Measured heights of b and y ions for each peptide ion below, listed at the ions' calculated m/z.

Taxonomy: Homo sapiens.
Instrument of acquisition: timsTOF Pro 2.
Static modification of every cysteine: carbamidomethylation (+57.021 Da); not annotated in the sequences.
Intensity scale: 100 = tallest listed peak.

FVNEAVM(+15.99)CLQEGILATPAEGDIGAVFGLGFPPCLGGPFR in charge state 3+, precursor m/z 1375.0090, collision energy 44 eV
476.262 = 54 (y4)
533.283 = 74 (y5)
646.367 = 28 (y6)
874.951 = 100 (y17²⁺)
903.451 = 28 (y8)
1147.572 = 26 (y10)
1204.593 = 28 (y11)

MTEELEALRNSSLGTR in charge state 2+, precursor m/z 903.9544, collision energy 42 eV
333.188 = 40 (y3)
491.181 = 81 (b4)
533.304 = 100 (y5)
734.379 = 31 (y7)
1361.637 = 15 (b12)
1531.742 = 37 (b14)

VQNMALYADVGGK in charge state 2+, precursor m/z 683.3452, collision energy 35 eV
228.134 = 44 (b2)
261.156 = 13 (y3)
342.177 = 44 (b3)
360.224 = 29 (y4)
473.218 = 17 (b4)
475.251 = 31 (y5)
544.255 = 23 (b5)
546.288 = 100 (y6)
657.339 = 16 (b6)
709.352 = 96 (y7)
822.436 = 38 (y8)
893.473 = 49 (y9)
1024.513 = 13 (y10)
1138.556 = 35 (y11)
1266.615 = 7 (y12)

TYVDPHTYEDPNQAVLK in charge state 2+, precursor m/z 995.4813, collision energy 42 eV
260.197 = 46 (y2)
359.265 = 56 (y3)
430.302 = 21 (y4)
479.214 = 79 (b4)
576.266 = 92 (b5)
713.325 = 60 (b6)
769.457 = 100 (y7)
814.373 = 83 (b7)
884.484 = 65 (y8)
977.436 = 52 (b8)
1013.526 = 42 (y9)
1106.479 = 98 (b9)
1176.589 = 81 (y10)
1221.506 = 19 (b10)
1277.637 = 58 (y11)

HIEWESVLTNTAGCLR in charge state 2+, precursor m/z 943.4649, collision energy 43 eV
251.150 = 13 (b2)
380.193 = 12 (b3)
505.255 = 100 (y4)
566.272 = 47 (b4)
695.315 = 59 (b5)
791.383 = 34 (y7)
881.415 = 65 (b7)
892.431 = 14 (y8)
994.499 = 12 (b8)
1005.515 = 26 (y9)
1381.675 = 12 (b12)
1635.780 = 28 (y14)

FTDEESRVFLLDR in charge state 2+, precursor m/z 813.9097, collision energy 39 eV
290.146 = 100 (y2)
364.150 = 92 (b3)
403.230 = 96 (y3)
516.314 = 40 (y4)
663.382 = 19 (y5)
709.268 = 83 (b6)
964.437 = 50 (b8)
1111.505 = 21 (b9)
1224.589 = 67 (b10)
1452.701 = 19 (b12)